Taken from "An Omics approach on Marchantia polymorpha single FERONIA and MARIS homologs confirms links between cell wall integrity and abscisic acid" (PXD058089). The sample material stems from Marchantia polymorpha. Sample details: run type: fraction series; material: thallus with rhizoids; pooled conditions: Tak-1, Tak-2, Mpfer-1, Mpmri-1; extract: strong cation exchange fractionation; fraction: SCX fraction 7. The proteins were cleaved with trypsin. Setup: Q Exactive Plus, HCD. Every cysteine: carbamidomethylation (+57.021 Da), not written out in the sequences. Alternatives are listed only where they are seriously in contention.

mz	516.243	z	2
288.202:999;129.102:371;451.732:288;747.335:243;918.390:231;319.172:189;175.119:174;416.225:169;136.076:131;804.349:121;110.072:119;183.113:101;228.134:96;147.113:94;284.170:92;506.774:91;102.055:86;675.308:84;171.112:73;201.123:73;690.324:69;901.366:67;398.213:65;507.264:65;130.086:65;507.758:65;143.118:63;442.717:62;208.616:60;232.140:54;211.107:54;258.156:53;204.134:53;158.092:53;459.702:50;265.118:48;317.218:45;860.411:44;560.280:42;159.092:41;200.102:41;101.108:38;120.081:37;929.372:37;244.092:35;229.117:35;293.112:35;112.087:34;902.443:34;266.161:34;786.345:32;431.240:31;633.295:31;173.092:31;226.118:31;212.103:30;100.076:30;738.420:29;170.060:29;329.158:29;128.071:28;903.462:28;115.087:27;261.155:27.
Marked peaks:
| m/z | ion |
|---|---|
| 147.113 | y(1) |
| 284.170 | y(2) |
| 431.240 | y(3) |
| 560.280 | y(4) |
| 675.308 | y(5) |
| 804.349 | y(6) |
| 918.390 | y(7) |
| 459.702 | y(7)++ |
| 228.134 | b(2) |
| 129.102 | y(1)-H2O |
| 130.086 | y(1)-NH3 |
| 266.161 | y(2)-H2O |
| 786.345 | y(6)-H2O |
| 901.366 | y(7)-NH3 |
| 211.107 | b(2)-NH3 |
| 101.108 | immonium K |
| 102.055 | immonium E |
| 110.072 | immonium H |
| 120.081 | immonium F |
Likeliest peptide: INEDEFHK, 0.99
Modified residues: none
Chemical formula: C45H66N12O16
Calculated monoisotopic mass: 1030.4720 Da
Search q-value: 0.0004